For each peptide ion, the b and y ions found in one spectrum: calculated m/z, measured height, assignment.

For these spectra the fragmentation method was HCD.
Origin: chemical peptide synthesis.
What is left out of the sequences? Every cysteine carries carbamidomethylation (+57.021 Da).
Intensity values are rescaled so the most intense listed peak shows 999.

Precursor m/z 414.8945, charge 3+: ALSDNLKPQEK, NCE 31
529.777 Th / 999 <y9++> | 501.267 Th / 710 <y4> | 185.128 Th / 302 <b2> | 629.362 Th / 250 <y5> | 147.113 Th / 223 <y1> | 428.748 Th / 188 <y7++> |
486.261 Th / 179 <y8++> | 586.320 Th / 149 <y10++> | 276.155 Th / 83 <y2> | 742.446 Th / 83 <y6> | 856.489 Th / 78 <y7> | 420.235 Th / 50 <b8++> |
387.187 Th / 41 <b4> | 404.214 Th / 31 <y3> | 971.516 Th / 25 <y8> | 839.462 Th / 25 <b8>

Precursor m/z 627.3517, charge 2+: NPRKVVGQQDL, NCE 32
561.804 Th / 999 <b10++> | 694.436 Th / 643 <b6> | 879.516 Th / 367 <b8> | 595.367 Th / 360 <b5> | 504.291 Th / 227 <b9++> | 375.187 Th / 191 <y3> |
751.457 Th / 163 <b7> | 496.299 Th / 149 <b4> | 440.262 Th / 142 <b8++> | 247.129 Th / 97 <y2> | 570.330 Th / 96 <y10++> | 132.102 Th / 91 <y1> |
368.204 Th / 90 <b3> | 659.336 Th / 78 <y6> | 560.267 Th / 63 <y5> | 1007.574 Th / 45 <b9> | 886.499 Th / 38 <y8> | 521.804 Th / 22 <y9++> |
1122.601 Th / 21 <b10> | 1042.600 Th / 18 <y9> | 376.232 Th / 16 <b7++> | 503.246 Th / 15 <y4> | 212.103 Th / 15 <b2> | 758.404 Th / 11 <y7> |
347.722 Th / 7 <b6++> | 298.187 Th / 6 <b5++>

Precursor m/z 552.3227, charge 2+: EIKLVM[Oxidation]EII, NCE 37
132.102 Th / 999 <y1> | 859.459 Th / 518 <b7> | 730.417 Th / 469 <b6> | 484.313 Th / 352 <b4> | 583.381 Th / 348 <b5> | 245.186 Th / 295 <y2> |
243.134 Th / 215 <b2> | 371.229 Th / 178 <b3> | 861.511 Th / 75 <y7>

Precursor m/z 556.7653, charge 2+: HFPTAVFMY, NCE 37
182.081 Th / 999 <y1> | 653.341 Th / 778 <b6> | 285.135 Th / 724 <b2> | 554.272 Th / 382 <b5> | 800.409 Th / 270 <b7> | 313.122 Th / 152 <y2> |
630.296 Th / 51 <y5>

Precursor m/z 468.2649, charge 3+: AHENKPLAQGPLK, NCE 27
209.103 Th / 999 <b2> | 823.504 Th / 727 <y8> | 597.846 Th / 632 <y11++> | 412.255 Th / 601 <y8++> | 613.367 Th / 583 <y6> | 147.113 Th / 383 <y1> |
523.773 Th / 270 <b10++> | 726.451 Th / 264 <y7> | 338.146 Th / 243 <b3> | 414.271 Th / 222 <y4> | 395.714 Th / 216 <b7++> | 580.284 Th / 206 <b5> |
339.172 Th / 158 <b6++> | 533.324 Th / 149 <y10++> | 628.841 Th / 148 <b12++> | 542.330 Th / 142 <y5> | 572.299 Th / 140 <b11++> | 452.189 Th / 129 <b4> |
666.375 Th / 120 <y12++> | 476.303 Th / 95 <y9++> | 357.250 Th / 74 <y3> | 495.262 Th / 58 <b9++> | 431.233 Th / 58 <b8++> | 1046.538 Th / 44 <b10> |
861.458 Th / 28 <b8> | 989.516 Th / 23 <b9> | 290.646 Th / 23 <b5++> | 790.421 Th / 21 <b7> | 260.197 Th / 20 <y2>

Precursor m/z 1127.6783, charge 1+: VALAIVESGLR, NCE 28
432.257 Th / 999 <y4> | 175.119 Th / 545 <y1> | 468.318 Th / 402 <b5> | 355.234 Th / 369 <b4> | 567.386 Th / 212 <b6> | 840.483 Th / 139 <b9> |
696.429 Th / 136 <b7> | 284.197 Th / 114 <b3> | 953.567 Th / 83 <b10> | 345.224 Th / 79 <y3> | 561.299 Th / 60 <y5> | 783.461 Th / 53 <b8> |
660.367 Th / 52 <y6> | 773.452 Th / 45 <y7> | 844.489 Th / 45 <y8> | 288.203 Th / 34 <y2>

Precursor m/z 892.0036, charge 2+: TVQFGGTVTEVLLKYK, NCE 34
201.123 Th / 999 <b2> | 147.113 Th / 916 <y1> | 1307.757 Th / 776 <y12> | 329.182 Th / 680 <b3> | 310.176 Th / 601 <y2> | 993.598 Th / 568 <y8> |
1454.825 Th / 552 <y13> | 438.271 Th / 472 <y3> | 664.439 Th / 326 <y5> | 551.355 Th / 310 <y4> | 1092.666 Th / 236 <y9>

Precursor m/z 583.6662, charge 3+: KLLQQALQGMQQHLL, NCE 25
826.424 Th / 999 <y7> | 682.425 Th / 984 <b6> | 752.906 Th / 843 <b13++> | 809.448 Th / 654 <b14++> | 341.716 Th / 559 <b6++> | 795.509 Th / 542 <b7> |
132.102 Th / 510 <y1> | 477.745 Th / 309 <y8++> | 638.362 Th / 306 <y5> | 490.798 Th / 294 <b9++> | 954.483 Th / 285 <y8> | 611.388 Th / 247 <b5> |
398.258 Th / 239 <b7++> | 306.197 Th / 195 <b5++> | 245.186 Th / 185 <y2> | 769.403 Th / 183 <y6> | 385.205 Th / 161 <y6++> | 510.303 Th / 151 <y4> |
980.589 Th / 146 <b9> | 413.716 Th / 132 <y7++> | 382.245 Th / 126 <y3> | 462.287 Th / 123 <b8++> | 483.329 Th / 120 <b4> | 923.567 Th / 114 <b8> |
620.348 Th / 100 <b11++> | 534.287 Th / 91 <y9++> | 633.835 Th / 90 <y11++> | 556.318 Th / 89 <b10++> | 242.186 Th / 84 <b2> | 754.406 Th / 81 <y13++> |
355.270 Th / 80 <b3> | 1067.567 Th / 69 <y9> | 319.685 Th / 60 <y5++>

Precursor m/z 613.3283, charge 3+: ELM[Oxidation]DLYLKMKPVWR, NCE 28
557.319 Th / 999 <y4> | 798.425 Th / 728 <y12++> | 724.908 Th / 722 <y11++> | 610.852 Th / 570 <y9++> | 667.394 Th / 374 <y10++> | 279.163 Th / 222 <y4++> |
529.321 Th / 199 <y8++> | 816.455 Th / 170 <y6> | 472.779 Th / 149 <y7++> | 243.134 Th / 126 <b2> | 685.414 Th / 123 <y5> | 175.119 Th / 71 <y1> |
343.211 Th / 58 <y5++> | 944.550 Th / 49 <y7> | 854.967 Th / 46 <y13++> | 460.267 Th / 34 <y3> | 832.433 Th / 33 <b13++> | 408.731 Th / 32 <y6++> |
361.198 Th / 27 <y2> | 390.169 Th / 25 <b3>

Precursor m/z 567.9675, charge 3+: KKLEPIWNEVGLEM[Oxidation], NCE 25
768.925 Th / 999 <b13++> | 166.053 Th / 813 <y1> | 704.403 Th / 581 <b12++> | 295.096 Th / 205 <y2> | 647.861 Th / 199 <b11++> | 569.816 Th / 141 <b9++> |
619.351 Th / 110 <b10++> | 448.274 Th / 107 <b7++> | 709.461 Th / 104 <b6> | 355.234 Th / 101 <b6++> | 465.201 Th / 90 <y4> | 499.324 Th / 72 <b4> |
564.270 Th / 62 <y5> | 807.355 Th / 51 <y7> | 505.295 Th / 36 <b8++> | 129.102 Th / 32 <b2++> | 408.180 Th / 32 <y3> | 993.435 Th / 31 <y8> |
895.540 Th / 31 <b7> | 693.312 Th / 24 <y6>

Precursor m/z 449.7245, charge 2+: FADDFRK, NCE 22
680.336 Th / 999 <y5> | 219.113 Th / 410 <b2> | 751.373 Th / 403 <y6> | 376.190 Th / 380 <y6++> | 565.309 Th / 185 <y4> | 340.672 Th / 184 <y5++> |
450.282 Th / 177 <y3> | 334.140 Th / 110 <b3> | 449.167 Th / 70 <b4> | 147.113 Th / 31 <y1> | 303.214 Th / 13 <y2> | 283.158 Th / 12 <y4++>